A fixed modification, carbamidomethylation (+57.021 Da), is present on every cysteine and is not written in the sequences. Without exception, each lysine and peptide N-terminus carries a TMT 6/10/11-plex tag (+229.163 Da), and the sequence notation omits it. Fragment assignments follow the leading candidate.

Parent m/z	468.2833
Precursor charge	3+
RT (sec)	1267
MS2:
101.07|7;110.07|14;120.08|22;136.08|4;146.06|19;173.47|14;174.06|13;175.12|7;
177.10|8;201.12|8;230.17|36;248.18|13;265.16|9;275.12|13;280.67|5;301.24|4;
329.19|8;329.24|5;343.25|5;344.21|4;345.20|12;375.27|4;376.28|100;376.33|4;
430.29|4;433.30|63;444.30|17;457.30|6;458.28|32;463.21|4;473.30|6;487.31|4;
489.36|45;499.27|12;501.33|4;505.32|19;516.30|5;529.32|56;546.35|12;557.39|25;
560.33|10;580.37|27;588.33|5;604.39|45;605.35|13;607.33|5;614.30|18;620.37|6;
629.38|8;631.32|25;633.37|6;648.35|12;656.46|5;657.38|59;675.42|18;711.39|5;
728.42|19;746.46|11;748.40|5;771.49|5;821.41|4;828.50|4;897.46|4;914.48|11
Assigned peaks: 101.07 immonium Q, 230.17 tag ion, 345.20 b1, 376.28 y1, 430.29 a2, 458.28 b2, 489.36 y2, 501.33 a3, 529.32 b3, 604.39 y3, 629.38 a4, 657.38 b4, 675.42 y4, 711.39 b5-NH3, 728.42 b5, 746.46 y5, 914.48 b7
Candidates, best first:
1. DLAQAADLK, 0.99
Modified residues: only the fixed ones | Calculated mass: 1401.8233 Da | Error: +3.4 ppm | Matched intensity: 48% | From protein: Uncharacterized protein (CHLRE_11g482001v5, A0A2K3D8S7) | Species: Chlamydomonas reinhardtii | Measured neutral mass: 1401.828 Da

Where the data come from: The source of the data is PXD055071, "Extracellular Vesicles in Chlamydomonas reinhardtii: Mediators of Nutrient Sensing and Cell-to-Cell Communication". Material from Chlamydomonas reinhardtii was analysed. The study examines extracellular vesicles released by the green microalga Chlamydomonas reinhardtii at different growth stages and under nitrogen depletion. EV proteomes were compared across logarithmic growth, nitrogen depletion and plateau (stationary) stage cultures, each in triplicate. Sample details: material: extracellular vesicles from culture medium. Enzyme used for proteolysis: trypsin. Measured on Orbitrap Fusion (HCD).